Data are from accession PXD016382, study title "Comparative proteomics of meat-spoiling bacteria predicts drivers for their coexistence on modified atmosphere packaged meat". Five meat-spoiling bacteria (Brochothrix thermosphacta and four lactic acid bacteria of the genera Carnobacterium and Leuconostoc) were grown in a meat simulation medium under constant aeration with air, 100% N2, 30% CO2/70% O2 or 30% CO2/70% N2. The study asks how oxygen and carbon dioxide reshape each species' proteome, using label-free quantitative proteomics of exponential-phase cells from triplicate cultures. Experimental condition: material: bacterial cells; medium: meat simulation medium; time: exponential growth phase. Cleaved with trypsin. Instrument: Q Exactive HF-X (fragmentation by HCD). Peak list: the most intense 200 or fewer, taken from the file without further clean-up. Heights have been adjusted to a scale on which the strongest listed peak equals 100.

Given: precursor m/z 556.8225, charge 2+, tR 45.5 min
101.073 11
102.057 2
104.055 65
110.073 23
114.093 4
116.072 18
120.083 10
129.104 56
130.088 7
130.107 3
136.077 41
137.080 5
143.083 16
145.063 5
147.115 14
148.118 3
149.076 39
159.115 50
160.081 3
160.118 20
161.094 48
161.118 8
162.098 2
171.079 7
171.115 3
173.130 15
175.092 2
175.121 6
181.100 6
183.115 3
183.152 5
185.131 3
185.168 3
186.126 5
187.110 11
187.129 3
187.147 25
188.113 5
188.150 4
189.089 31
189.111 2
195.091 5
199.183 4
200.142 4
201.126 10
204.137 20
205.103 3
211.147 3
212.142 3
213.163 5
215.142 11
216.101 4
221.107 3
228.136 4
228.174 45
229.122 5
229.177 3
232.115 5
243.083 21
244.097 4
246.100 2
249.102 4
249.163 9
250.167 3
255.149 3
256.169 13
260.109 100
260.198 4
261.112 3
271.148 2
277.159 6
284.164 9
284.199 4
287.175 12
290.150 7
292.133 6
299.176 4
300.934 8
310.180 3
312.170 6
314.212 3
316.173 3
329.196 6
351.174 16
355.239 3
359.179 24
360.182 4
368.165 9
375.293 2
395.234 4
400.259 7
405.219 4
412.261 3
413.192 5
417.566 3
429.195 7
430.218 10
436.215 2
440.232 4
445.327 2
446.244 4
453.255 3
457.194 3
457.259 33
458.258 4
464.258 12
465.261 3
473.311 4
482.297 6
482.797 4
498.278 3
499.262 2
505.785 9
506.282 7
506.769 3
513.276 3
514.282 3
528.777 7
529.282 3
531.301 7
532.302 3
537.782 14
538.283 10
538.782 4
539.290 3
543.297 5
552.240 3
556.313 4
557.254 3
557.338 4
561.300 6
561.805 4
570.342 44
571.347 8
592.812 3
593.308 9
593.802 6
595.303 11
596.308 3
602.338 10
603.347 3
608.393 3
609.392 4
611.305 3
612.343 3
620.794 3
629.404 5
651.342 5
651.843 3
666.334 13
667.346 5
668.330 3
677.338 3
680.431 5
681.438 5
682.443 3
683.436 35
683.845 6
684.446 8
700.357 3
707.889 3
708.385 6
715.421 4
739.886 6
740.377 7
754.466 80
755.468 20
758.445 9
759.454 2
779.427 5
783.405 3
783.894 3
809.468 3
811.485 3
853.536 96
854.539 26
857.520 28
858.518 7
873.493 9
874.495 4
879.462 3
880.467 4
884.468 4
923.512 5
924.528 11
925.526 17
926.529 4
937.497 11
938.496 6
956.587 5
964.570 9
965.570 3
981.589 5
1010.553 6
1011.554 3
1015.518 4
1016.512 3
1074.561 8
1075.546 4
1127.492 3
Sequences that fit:
- MQVAIIGAGPR (confident, 99%)
Modified residues: none
Elemental formula: C48H85N15O13S
Calculated mass: 1111.6172 Da
Error: +11.9 ppm
Explained intensity: 32%
Backbone bonds with an ion: 8 of 10
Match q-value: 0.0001
Matched peaks: 175.121 is y1; 329.196 is y3; 457.259 is y5; 570.342 is y6; 754.466 is y8; 853.536 is y9; 981.589 is y10; 260.109 is b2; 359.179 is b3; 430.218 is b4; 543.297 is b5; 255.149 is y2-NH3; 312.170 is y3-NH3; 440.232 is y5-NH3; 277.159 is y6-NH3++; 964.570 is y10-NH3; 243.083 is b2-NH3; 413.192 is b4-NH3; 232.115 is a2; 284.199 is int. VAI; 299.176 is int. QVA; 355.239 is int. AIIG; 412.261 is int. QVAI; 101.073 is imm(Q); 104.055 is imm(M); 261.112 is b2 isotope; 360.182 is b3 isotope; 458.258 is y5 isotope; 571.347 is y6 isotope; 755.468 is y8 isotope; 854.539 is y9 isotope; 965.570 is y10-NH3 isotope
Apparently also in the isolation window: TSLYQHGTLAMLM(+15.99)GK, 3+, precursor 556.29. Ions: 147.115 is y1; 189.089 is b2; 204.137 is y2; 351.174 is y3; 464.258 is y4; 595.303 is y5; 666.334 is y6; 779.427 is y7; 880.467 is y8; 937.497 is y9; 1074.561 is y10